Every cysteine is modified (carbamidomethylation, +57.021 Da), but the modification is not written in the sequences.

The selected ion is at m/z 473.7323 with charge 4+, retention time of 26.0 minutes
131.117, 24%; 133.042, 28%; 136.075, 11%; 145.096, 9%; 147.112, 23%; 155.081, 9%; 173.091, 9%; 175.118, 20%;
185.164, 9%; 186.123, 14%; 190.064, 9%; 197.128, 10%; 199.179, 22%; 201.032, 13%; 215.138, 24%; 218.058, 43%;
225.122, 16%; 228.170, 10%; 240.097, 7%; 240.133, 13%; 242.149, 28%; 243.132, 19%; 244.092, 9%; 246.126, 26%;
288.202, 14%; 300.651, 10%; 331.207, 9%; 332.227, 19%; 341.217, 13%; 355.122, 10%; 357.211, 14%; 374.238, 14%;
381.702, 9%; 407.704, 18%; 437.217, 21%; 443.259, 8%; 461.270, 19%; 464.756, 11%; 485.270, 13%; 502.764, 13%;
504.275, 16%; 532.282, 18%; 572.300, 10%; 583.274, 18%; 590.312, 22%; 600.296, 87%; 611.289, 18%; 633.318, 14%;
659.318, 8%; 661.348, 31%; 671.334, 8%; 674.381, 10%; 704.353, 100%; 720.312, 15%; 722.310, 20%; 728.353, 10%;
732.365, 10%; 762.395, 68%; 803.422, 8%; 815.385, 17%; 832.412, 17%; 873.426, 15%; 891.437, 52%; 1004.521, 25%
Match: KVEQDAGCLETAEEGKK
Assignment confidence: secure, 99%
Calculated monoisotopic mass: 1890.8993 Da
Error: +0.4 ppm
Explained intensity: 58%
Protein match: Myosin-9 (MYH9, A0A671YF00)
Position in protein: 1384-1400
Organism: Sparus aurata
Fragment ions:
| m/z | ion |
|---|---|
| 147.112 | y1 |
| 332.227 | y3 |
| 461.270 | y4 |
| 590.312 | y5 |
| 661.348 | y6 |
| 762.395 | y7 |
| 381.702 | y7++ |
| 891.437 | y8 |
| 1004.521 | y9 |
| 502.764 | y9++ |
| 611.289 | y11++ |
| 228.170 | b2 |
| 357.211 | b3 |
| 485.270 | b4 |
| 600.296 | b5 |
| 300.651 | b5++ |
| 671.334 | b6 |
| 728.353 | b7 |
| 443.259 | y4-H2O |
| 572.300 | y5-H2O |
| 873.426 | y8-H2O |
| 437.217 | y8-H2O++ |
| 583.274 | b5-NH3 |
| 145.096 | int. TA-CO |
| 155.081 | int. TA-H2O |
| 173.091 | int. TA |
| 186.123 | int. GK |
| 190.064 | int. GC-CO |
| 215.138 | int. LE-CO |
| 218.058 | int. GC |
| 225.122 | int. LE-H2O |
| 243.132 | int. LE |
| 244.092 | int. QD |
| 133.042 | C(cam) immonium |

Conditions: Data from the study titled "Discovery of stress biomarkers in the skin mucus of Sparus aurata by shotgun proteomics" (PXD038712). The sample was sourced from Sparus aurata. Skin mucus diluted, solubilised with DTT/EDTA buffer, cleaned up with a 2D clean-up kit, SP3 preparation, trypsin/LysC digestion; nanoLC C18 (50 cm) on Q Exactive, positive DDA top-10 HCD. Sample conditions: material: skin mucus; treatment: hypoxia. Enzymatic digestion was performed using trypsin. For these measurements the instrument was Q Exactive.